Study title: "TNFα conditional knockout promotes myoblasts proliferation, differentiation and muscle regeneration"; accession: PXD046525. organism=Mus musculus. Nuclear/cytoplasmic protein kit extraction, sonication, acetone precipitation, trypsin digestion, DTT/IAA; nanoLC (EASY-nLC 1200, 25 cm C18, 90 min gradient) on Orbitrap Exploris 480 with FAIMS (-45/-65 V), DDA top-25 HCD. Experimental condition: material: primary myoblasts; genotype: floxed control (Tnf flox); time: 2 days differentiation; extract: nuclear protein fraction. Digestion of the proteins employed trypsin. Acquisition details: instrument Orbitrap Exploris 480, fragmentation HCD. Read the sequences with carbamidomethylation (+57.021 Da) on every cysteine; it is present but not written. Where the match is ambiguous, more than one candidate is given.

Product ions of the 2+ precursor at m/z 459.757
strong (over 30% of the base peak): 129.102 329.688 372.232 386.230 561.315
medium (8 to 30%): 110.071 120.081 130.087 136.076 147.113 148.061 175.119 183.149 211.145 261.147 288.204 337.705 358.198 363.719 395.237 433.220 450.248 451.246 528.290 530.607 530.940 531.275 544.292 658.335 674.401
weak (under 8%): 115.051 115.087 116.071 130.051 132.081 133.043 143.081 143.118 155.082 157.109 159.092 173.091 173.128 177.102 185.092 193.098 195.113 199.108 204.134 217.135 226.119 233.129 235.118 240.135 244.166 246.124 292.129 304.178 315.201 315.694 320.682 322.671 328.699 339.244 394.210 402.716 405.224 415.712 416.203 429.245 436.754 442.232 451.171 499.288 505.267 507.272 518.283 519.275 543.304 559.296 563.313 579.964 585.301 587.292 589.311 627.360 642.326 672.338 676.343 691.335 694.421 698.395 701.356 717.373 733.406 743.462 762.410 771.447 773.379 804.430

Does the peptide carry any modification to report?
Modifications to report: none.

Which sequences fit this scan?
RFEKPLE
Certainty: 98%
Alternative assignments: none found

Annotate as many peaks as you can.
561.315	b(4)
386.230	b(6)²⁺
329.688	b(5)²⁺
433.220	b(3)
358.198	y(3)
451.246	precursor-NH3²⁺
120.081	imm. F
148.061	y(1)
544.292	b(4)-NH3
261.147	y(2)
771.447	b(6)
304.178	b(2)
320.682	b(5)-H2O²⁺
743.462	a(6)
762.410	y(6)
405.224	a(3)
130.051	y(1)-H2O
543.304	b(4)-H2O

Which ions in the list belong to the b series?
b2, b3, b4, b5 and b6.

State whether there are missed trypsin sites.
1, on the C-terminal side of R1.

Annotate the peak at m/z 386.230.
The identity of the m/z 386.230 peak is b(6)²⁺: the first 6 residues (RFEKPL), charge 2+.